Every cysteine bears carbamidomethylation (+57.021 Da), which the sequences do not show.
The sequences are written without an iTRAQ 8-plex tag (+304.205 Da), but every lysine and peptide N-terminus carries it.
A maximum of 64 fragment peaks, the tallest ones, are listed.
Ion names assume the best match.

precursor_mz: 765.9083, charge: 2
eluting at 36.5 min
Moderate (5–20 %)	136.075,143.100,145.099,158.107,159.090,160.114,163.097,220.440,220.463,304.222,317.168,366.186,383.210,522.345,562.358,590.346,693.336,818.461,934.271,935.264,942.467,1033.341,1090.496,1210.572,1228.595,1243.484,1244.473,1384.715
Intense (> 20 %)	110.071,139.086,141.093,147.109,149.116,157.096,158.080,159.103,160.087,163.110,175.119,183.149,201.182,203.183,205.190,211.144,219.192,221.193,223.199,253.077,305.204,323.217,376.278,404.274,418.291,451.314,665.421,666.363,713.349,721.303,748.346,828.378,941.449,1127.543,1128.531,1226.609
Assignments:
m/z 404.274: b1
m/z 175.119: y1
m/z 713.349: y6
m/z 110.071: imm(H)
m/z 1127.543: y9
m/z 376.278: a1
m/z 941.449: y8
m/z 828.378: y7
m/z 383.210: y3
m/z 159.090: imm(W)
m/z 366.186: y3-NH3
m/z 590.346: b2
m/z 562.358: a2
m/z 818.461: b4
Candidate: VWIDCGIHAR
Est. probability: 0.99
Modifications: only the fixed ones
Monoisotopic mass: 1529.8080 Da
Precursor error: -3.9 ppm
Share of listed intensity explained: 28%
Backbone bonds with an ion: 6 of 9

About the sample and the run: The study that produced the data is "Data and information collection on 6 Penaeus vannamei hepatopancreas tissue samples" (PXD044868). The sample material stems from Penaeus vannamei. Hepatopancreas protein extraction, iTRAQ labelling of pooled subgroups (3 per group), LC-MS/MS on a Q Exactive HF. Sample conditions: material: hepatopancreas; treatment: white spot syndrome virus infection; time: 12 h post infection. Proteins were subjected to digestion with trypsin. Instrument = Q Exactive HF.